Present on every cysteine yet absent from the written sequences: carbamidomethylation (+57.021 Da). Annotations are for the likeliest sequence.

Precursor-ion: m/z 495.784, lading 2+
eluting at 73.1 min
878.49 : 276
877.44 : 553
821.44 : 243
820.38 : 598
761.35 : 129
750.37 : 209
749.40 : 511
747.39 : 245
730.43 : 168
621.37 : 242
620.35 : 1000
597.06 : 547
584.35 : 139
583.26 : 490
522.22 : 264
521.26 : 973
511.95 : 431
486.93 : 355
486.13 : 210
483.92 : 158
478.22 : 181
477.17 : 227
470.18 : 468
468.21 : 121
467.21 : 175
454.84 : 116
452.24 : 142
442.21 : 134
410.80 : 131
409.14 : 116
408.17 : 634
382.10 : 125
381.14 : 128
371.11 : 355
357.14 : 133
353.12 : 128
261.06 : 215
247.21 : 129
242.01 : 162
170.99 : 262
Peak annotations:
y2: 261.06
y3: 408.17
y4: 521.26
y5: 620.35
y6: 749.40
y7: 820.38
y7(2+): 410.80
y8: 877.44
b2: 170.99
b3: 242.01
b4: 371.11
b5: 470.18
b6: 583.26
b7: 730.43
b4-H2O: 353.12
b5-H2O: 452.24
a5: 442.21
p-H2O(2+): 486.93
y3 isotope: 409.14
y4 isotope: 522.22
b6 isotope: 584.35
y5 isotope: 621.37
y6 isotope: 750.37
y7 isotope: 821.44
y8 isotope: 878.49
Leading candidate: LGAEVLFNK
ID confidence: 99%
Mods: none
Calculated monoisotopic mass: 989.5546 Da
Intensity explained: 74%
Backbone bonds with an ion: 7 of 8
Organism: Thermaerobacillus caldiproteolyticus
Residues whose order the peaks leave open: N8-K9

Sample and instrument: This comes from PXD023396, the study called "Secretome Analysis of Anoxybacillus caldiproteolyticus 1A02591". Species of origin: Thermaerobacillus caldiproteolyticus. Conditions of this sample: strain: 1A02591; material: culture supernatant (secretome); medium: casein medium (0.3% casein, 0.2% yeast extract, artificial seawater, pH 7.5); time: 12 h growth at 55°C; extract: TCA/acetone precipitated proteins, trypsin digest; genome: JAEILW000000000. Proteolytic enzyme: trypsin. The peptide ions were fragmented by CID; the mass spectrometer was LTQ Orbitrap Elite. Expect fragment mass errors of up to 0.5 m/z.